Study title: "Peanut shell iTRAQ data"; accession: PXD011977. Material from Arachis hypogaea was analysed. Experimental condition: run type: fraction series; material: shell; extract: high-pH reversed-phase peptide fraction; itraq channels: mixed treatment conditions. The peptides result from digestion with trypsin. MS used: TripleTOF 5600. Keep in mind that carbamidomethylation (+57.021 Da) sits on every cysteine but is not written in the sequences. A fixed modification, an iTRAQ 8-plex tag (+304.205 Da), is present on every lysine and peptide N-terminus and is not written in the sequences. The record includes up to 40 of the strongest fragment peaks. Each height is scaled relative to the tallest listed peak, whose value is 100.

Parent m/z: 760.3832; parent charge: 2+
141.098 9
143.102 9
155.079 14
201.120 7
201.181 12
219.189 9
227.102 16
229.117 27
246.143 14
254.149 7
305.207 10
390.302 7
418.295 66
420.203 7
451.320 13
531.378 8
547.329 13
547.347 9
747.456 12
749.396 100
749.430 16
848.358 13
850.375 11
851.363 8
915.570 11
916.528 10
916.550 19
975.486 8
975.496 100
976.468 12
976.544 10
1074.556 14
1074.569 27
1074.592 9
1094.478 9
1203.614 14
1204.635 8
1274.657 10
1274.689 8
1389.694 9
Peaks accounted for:
mz,ion
246.143,y2 +NI
418.295,b1 +I
547.347,b2 +E
749.396,b4 +SD
975.496,b6 +PE
1074.556,b7 +V
1203.614,b8 +E
1274.657,b9 +A
229.117,y2-NH3
390.302,a1
227.102,internal-PE
Top candidate: IESDPEVEANI [high, 99%]
Modifications: only the fixed ones
Elemental formula: C58[13C]7H106N15[15N]O25
Mass error: -13.3 ppm
Explained intensity: 54%
Order taken from the database: S3-D4, P5-E6, N10-I11